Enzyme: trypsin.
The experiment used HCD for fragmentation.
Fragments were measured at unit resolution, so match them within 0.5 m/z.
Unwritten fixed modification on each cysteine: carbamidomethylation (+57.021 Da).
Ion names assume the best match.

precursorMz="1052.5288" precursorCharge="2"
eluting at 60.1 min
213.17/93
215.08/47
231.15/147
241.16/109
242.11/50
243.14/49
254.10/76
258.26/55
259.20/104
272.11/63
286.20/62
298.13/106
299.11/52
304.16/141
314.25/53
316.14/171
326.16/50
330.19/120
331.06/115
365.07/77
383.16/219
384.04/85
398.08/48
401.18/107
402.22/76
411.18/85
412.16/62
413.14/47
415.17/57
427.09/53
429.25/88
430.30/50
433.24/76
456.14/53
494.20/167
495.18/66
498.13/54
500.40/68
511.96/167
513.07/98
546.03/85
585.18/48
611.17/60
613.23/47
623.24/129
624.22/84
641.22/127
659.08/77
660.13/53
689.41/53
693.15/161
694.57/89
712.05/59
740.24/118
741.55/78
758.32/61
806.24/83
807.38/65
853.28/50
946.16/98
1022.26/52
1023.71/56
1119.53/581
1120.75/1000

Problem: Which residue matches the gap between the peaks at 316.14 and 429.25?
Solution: That is a gap of 113.11, so it matches leucine or isoleucine (L/I) (residue mass 113.08).

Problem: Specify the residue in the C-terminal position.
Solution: Arginine [R].

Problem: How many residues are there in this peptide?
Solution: Number of residues: 18.

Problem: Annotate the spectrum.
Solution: a(2) = 231.15; b(2)-H2O = 241.16; b(2) = 259.20; y(2)-H2O = 286.20; b(3)-H2O = 298.13; y(2) = 304.16; b(3) = 316.14; a(4) = 401.18; b(4)-H2O = 411.18; y(3)-H2O = 415.17; b(4) = 429.25; y(3) = 433.24; b(6)-H2O = 641.22; y(5) = 693.15; b(7)-H2O = 740.24; b(7) = 758.32; y(6) = 806.24; b(8)-H2O = 853.28; y(9) = 1119.53

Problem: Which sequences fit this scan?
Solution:
1. EEGLTEVLNPSEIFLEER: 99%

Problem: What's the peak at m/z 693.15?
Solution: m/z: 693.15 | Ion: y(5) | Description: the last 5 residues (FLEER), charge 1+